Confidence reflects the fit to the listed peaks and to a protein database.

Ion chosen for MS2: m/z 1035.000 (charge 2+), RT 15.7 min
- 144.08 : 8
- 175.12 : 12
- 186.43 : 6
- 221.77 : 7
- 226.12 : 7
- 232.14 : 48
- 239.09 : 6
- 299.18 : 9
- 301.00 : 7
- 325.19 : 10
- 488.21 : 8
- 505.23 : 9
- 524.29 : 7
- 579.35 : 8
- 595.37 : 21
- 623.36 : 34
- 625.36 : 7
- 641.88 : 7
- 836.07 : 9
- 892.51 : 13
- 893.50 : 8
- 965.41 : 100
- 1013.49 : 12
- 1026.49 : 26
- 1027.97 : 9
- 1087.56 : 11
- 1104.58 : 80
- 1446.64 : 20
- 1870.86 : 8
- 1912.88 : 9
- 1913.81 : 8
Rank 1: RAAPGAVPTAPDGMNASGSEGR - 90%
Mods: none | Formula: C83H137N29O31S | Calculated monoisotopic mass: 2067.9756 Da | Explained intensity: 78% | Backbone bonds with an ion: 8 of 21 | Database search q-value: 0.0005 | Protein match: Peptidoglycan-associated protein (pal, A0A0K2GHI3) | Observed mass: 2067.985 Da | Stretches of unproven order: P4-A6, P8-A10, P11-D12, G13-E20
Fragment ions:
175.12 y1
232.14 y2
965.41 y10
1446.64 y15
1912.88 y21
299.18 b3
524.29 b6
623.36 b7
892.51 b10
1104.58 b12
488.21 y5-NH3
1087.56 b12-NH3
595.37 a7
1026.49 parent-NH3++
226.12 int APG
325.19 int PGAV

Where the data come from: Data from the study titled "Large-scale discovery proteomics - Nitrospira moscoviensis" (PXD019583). The sample was sourced from Nitrospira moscoviensis. Recorded for this sample: strain: M-1; genome: NZ_CP011801.1; material: cells; medium: NOB mineral salts medium with nitrite; setting: membrane bioreactor, steady state; extract: membrane protein fraction (DDM solubilised). The digesting enzyme was trypsin. Spectra from Q Exactive.